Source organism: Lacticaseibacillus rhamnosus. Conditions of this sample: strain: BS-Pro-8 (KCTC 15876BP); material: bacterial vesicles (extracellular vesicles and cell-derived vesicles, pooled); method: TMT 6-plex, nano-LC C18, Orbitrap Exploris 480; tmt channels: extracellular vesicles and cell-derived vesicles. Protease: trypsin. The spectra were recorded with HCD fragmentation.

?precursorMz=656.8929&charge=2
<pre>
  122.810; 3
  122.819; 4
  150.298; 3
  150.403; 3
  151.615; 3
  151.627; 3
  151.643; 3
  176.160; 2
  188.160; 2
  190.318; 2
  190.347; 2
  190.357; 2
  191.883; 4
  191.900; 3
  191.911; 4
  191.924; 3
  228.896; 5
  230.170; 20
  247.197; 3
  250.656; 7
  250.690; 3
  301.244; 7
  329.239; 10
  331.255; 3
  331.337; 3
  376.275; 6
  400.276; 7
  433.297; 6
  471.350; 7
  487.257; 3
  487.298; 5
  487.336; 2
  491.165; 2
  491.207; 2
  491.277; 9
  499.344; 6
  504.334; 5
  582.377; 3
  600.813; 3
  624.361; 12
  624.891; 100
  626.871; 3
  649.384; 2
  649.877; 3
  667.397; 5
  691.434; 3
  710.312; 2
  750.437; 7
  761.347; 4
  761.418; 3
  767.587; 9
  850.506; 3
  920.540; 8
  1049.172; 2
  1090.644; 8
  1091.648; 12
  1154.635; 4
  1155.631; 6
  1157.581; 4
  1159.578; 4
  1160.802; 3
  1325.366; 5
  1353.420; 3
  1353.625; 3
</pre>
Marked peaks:
230.170  intact tag
301.244  a1
329.239  b1
376.275  y1
400.276  b2
433.297  y2
471.350  a3
499.344  b3
504.334  y3
582.377  b4-CH4SO
624.891  precursor-CH4SO(2+)
649.384  y4-H2O
667.397  y4
750.437  y5-CH4SO
920.540  y7-CH4SO
Best match: (+229.16)-VAVM(+15.99)YAGK(+229.16)
Posterior probability: 90%
Other candidates: none
Chemical formula: C54[13C]8H103N11[15N]2O15S | Calculated monoisotopic mass: 1311.7626 Da | Matched intensity: 51% | Stretches of unproven order: none